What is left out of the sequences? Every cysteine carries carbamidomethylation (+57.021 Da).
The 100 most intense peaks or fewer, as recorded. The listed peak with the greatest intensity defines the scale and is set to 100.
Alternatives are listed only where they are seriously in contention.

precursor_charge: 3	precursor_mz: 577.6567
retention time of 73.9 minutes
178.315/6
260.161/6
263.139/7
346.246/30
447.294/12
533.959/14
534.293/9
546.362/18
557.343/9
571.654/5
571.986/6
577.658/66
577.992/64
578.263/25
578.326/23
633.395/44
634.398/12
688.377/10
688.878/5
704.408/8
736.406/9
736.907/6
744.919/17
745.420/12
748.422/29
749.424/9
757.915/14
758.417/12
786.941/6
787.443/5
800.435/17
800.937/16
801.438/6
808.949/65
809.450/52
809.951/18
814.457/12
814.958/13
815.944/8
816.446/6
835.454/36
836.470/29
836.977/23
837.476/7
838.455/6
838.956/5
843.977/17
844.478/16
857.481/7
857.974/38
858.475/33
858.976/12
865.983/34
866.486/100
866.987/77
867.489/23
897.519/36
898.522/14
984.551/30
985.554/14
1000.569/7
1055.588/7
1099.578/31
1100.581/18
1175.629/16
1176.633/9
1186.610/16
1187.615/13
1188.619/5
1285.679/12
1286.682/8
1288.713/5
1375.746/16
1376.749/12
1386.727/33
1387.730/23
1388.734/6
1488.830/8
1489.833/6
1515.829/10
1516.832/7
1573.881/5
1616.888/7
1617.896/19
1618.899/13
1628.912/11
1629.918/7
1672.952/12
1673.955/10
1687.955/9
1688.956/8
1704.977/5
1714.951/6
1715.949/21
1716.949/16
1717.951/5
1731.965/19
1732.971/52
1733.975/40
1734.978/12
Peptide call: SLKTVSDSKPDLSLQL
Confidence: near certain
Formula: C75H131N19O27
Theoretical neutral mass: 1729.9462 Da
Explained intensity: 58%
Source protein: Glutaminyl-peptide cyclotransferase (QPCT, Q16769)
Ion assignments:
| m/z | ion |
|---|---|
| 577.658 | prec+++ |
| 808.949 | c15++ |
| 577.992 | prec+++ iso1 |
| 809.450 | c15++ iso1 |
| 633.395 | c6+ |
| 897.519 | z8+ |
| 835.454 | c8+ |
| 865.983 | prec++ |
| 1386.727 | z13+ |
| 1099.578 | z10+ |
| 984.551 | z9+ |
| 346.246 | c3+ |
| 748.422 | c7+ |
| 1387.730 | z13+H+ |
| 578.326 | prec+++ iso2 |
| 809.951 | c15++ iso2 |
| 1100.581 | z10+H+ |
| 546.362 | c5+ |
| 800.435 | b15++ |
| 744.919 | c14++ |
| 1186.610 | z11+ |
| 1375.746 | c13+ |
| 1175.629 | c11+ |
| 800.937 | b15++ iso1 |
| 898.522 | z8+H+ |
| 985.554 | z9+H+ |
| 757.915 | z14++ |
| 1187.615 | z11+H+ |
| 814.958 | z15++ iso1 |
| 745.420 | c14++ iso1 |
| 814.457 | z15++ |
| 447.294 | c4+ |
| 634.398 | c6+ iso1 |
| 1285.679 | z12+ |
| 1376.749 | c13+ iso1 |
| 758.417 | z14++ iso1 |
| 1628.912 | z15+H+ |
| 1515.829 | z14+H+ |
| 557.343 | z5+ |
| 749.424 | c7+ iso1 |
| 736.406 | b14++ |
| 1176.633 | c11+ iso1 |
| 1488.830 | c14+ |
| 1286.682 | z12+H+ |
| 1000.569 | y9+ |
| 1629.918 | z15+H+ iso1 |
| 1616.888 | c15+ |
| 1516.832 | z14+H+ iso1 |
| 736.907 | b14++ iso1 |
| 1489.833 | c14+ iso1 |
| 801.438 | b15++ iso2 |
| 571.986 | prec-NH3+++ |
| 1388.734 | z13+H+ iso1 |
| 260.161 | y2+ |
| 1288.713 | c12+ |
| 1188.619 | z11+H+ iso1 |
| 571.654 | prec-H2O+++ |

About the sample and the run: Material from Homo sapiens was analysed. Experimental condition: method: Orbitrap Fusion Lumos, chymotrypsin digest, EThcD. The protease used was chymotrypsin. Fragmented by EThcD.